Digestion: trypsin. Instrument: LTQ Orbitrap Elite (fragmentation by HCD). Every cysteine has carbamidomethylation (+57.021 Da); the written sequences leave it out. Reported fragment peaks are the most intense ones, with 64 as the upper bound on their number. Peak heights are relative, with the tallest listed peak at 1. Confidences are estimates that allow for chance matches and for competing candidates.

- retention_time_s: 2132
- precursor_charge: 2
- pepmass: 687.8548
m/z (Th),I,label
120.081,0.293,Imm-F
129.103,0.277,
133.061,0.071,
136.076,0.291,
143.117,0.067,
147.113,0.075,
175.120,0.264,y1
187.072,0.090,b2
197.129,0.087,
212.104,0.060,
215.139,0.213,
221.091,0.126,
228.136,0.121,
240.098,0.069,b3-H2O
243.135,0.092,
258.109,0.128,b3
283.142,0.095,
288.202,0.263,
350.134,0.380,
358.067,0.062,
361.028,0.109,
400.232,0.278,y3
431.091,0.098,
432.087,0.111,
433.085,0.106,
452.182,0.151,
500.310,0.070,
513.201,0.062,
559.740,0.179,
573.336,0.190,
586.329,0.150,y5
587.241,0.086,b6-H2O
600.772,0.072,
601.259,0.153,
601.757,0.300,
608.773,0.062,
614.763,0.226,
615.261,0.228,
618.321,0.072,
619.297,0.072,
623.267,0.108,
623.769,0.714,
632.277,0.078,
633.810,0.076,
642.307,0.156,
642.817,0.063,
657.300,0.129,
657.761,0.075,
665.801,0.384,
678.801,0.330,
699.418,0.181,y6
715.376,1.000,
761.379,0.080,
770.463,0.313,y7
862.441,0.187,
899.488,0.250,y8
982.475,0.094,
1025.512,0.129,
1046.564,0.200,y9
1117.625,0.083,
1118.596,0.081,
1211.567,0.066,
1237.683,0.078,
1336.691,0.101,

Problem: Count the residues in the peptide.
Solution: It has 13 residues.

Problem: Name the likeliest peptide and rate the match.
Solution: {"EGAAFEALSVPQR": 0.99}

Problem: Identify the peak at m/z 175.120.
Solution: The peak at m/z 175.120 belongs to y1, i.e. the last residue (R), charge 1+.

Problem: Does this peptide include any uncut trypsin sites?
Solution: No missed cleavages.

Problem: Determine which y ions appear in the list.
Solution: y1, y3, y5, y6, y7, y8 and y9.

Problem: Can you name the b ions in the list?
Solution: b2 and b3.